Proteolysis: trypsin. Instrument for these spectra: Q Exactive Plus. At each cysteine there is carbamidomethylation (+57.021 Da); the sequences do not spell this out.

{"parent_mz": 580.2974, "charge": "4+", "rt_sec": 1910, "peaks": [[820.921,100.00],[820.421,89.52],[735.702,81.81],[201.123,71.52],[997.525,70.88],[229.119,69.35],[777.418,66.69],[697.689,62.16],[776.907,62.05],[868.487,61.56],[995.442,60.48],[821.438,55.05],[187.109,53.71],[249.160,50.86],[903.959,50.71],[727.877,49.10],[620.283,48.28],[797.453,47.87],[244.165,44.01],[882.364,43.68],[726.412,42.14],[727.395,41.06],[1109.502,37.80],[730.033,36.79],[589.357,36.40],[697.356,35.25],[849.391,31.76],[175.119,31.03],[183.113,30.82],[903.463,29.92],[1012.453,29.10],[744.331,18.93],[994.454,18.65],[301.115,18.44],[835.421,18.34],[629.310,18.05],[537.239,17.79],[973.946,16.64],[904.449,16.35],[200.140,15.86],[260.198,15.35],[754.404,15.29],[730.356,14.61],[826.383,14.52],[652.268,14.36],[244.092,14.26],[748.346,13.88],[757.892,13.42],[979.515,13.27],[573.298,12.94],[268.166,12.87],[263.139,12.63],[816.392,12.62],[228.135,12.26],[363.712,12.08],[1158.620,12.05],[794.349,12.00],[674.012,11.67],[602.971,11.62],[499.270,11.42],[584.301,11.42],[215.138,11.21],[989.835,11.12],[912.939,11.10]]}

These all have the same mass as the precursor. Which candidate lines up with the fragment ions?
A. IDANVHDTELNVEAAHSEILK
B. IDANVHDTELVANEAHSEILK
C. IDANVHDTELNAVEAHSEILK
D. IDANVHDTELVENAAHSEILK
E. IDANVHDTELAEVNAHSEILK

IDANVHDTELNVEAAHSEILK, listed as A. Ion matches (b and y): 14 for A, 11 for B, 11 for C, 12 for D and 11 for E.

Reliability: high
Peaks accounted for: 201.123 a2 | 229.119 b2 | 260.198 y2 | 301.115 internal DAN | 363.712 y6++ | 499.270 y9++ | 589.357 y5 | 697.356 y19+++ | 697.689 y19+++ isotope | 726.412 y6 | 735.702 y20+++ | 777.418 y14++ | 797.453 y7 | 868.487 y8 | 903.463 y16++ | 903.959 y16++ isotope | 979.515 y9-H2O | 995.442 b9 | 997.525 y9